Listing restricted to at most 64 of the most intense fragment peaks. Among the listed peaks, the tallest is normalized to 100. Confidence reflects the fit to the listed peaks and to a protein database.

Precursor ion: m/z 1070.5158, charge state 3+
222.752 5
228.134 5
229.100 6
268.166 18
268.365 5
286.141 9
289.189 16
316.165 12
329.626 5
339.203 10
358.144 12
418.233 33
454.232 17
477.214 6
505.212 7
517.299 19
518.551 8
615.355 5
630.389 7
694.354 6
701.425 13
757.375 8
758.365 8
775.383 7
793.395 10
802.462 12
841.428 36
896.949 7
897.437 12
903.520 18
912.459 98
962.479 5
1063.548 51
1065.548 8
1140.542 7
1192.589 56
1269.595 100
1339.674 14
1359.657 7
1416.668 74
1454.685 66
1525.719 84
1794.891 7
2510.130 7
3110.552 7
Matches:
#1 LDGASLHFAPMEFPAVADFEC(cam)TTALVEAAK with an M+1 precursor, 99%
PTMs: carbamidomethylation on C21
Calculated monoisotopic mass: 3207.5257 Da
Intensity explained: 88%
Bond coverage: 20 of 29
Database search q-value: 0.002
Matched peaks: 229.10: int(PM), 268.17: int(PAV), 286.14: b3, 289.19: y3, 316.17: int(FAP), 339.20: int(PAVA), 358.14: int(PME), 418.23: y4, 454.23: int(PAVAD), 505.21: int(PMEF), 517.30: y5, 630.39: y6, 694.35: b7, 701.43: y7, 757.38: b14^2, 802.46: y8, 841.43: b8, 896.95: y17^2, 903.52: y9, 912.46: b9, 1063.55: y10, 1140.54: b11, 1192.59: y11, 1269.60: b12, 1339.67: y12, 1416.67: b13, 1454.69: y13, 1525.72: y14

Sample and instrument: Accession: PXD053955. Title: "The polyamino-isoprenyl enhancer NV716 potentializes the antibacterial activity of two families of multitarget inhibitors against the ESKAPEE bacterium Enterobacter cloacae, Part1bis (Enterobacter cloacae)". The sample material stems from Enterobacter cloacae. The sample: strain: ATCC 23355; material: cell lysate; extract: streptavidin enrichment of click-labelled proteins. Protein cleavage by trypsin. Data acquired on Q Exactive Plus. Peaks come from MaxQuant's processed lists, in which most multiply charged fragments are given as 1+.